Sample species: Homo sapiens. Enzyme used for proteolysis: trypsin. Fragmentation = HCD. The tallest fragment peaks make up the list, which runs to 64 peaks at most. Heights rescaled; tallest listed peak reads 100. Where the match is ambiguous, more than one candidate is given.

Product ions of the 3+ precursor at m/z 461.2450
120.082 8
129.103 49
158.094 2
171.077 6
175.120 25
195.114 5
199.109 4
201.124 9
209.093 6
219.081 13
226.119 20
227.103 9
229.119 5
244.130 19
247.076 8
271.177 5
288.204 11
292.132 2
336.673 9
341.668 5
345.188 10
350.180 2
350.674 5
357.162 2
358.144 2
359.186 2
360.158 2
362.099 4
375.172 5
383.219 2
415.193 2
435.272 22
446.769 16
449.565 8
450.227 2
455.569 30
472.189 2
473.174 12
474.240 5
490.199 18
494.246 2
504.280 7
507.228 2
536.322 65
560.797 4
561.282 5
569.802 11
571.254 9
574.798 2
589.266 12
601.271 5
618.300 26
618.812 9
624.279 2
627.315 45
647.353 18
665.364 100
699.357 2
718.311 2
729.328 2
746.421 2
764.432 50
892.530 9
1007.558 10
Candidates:
- KDMDKVETFLR (99%)
Formula: C60H100N16O19S
Monoisotopic mass: 1380.7071 Da
Precursor mass error: +4.4 ppm
Bonds covered: 10 of 10
Neutral mass: 1380.713 Da
Stretches of unproven order: none
Interpreted peaks:
mz,ion
175.120,y1
288.204,y2
435.272,y3
536.322,y4
665.364,y5
764.432,y6
892.530,y7
446.769,y7^2
1007.558,y8
504.280,y8^2
569.802,y9^2
627.315,y10^2
244.130,b2
375.172,b3
490.199,b4
618.300,b5
359.186,b6^2
158.094,y1-NH3
271.177,y2-NH3
647.353,y5-H2O
746.421,y6-H2O
560.797,y9-H2O^2
226.119,b2-H2O
227.103,b2-NH3
357.162,b3-H2O
358.144,b3-NH3
472.189,b4-H2O
473.174,b4-NH3
601.271,b5-NH3
699.357,b6-H2O
350.180,b6-H2O^2
350.674,b6-NH3^2
415.193,b7-NH3^2
455.569,parent-NH3^3
201.124,internal VE-CO
219.081,internal DM-CO
229.119,internal VE
247.076,internal DM
474.240,internal MDKV
120.082,imm F